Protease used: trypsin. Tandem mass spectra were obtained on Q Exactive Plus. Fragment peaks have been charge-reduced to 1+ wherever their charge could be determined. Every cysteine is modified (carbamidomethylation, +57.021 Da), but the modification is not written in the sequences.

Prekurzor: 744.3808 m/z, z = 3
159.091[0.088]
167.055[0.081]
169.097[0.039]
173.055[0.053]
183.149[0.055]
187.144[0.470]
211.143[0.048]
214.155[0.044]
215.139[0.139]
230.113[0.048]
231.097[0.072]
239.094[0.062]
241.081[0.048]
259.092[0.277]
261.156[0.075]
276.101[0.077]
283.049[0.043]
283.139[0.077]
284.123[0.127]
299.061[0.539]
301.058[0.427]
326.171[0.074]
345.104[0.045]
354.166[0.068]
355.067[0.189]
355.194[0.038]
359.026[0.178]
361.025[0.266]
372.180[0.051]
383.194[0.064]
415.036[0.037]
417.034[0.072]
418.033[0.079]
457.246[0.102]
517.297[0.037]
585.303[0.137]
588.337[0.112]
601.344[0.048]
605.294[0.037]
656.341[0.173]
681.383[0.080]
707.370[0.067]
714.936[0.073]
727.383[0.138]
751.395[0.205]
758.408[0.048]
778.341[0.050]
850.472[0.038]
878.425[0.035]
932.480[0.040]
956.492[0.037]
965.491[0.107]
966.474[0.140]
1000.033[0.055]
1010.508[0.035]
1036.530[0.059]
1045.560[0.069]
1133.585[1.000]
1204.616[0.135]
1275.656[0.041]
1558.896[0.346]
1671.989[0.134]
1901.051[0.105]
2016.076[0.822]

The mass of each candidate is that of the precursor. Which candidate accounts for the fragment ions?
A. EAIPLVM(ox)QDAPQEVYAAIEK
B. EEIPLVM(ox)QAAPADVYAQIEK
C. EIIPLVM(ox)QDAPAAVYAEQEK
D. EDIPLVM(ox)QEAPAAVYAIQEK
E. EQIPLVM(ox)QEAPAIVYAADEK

(B)
A count of matched b and y ions gives 0 for A, 12 for B, 0 for C, 4 for D and 0 for E.

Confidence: confident, 99%
Fragment assignments: y10 1133.59; b2 259.09; y6 751.40; int. PLVM(ox)QA 656.34; int. PLVM(ox)Q 585.30; y11 1204.62; int. PAD 284.12; y5 588.34; y8 965.49; int. PLVM(ox) 457.25; b6 681.38; a2 231.10; b3-H2O 354.17; int. PADV 383.19; y9 1036.53; b3 372.18; b2-H2O 241.08; y12 1275.66; y7 850.47; y4 517.30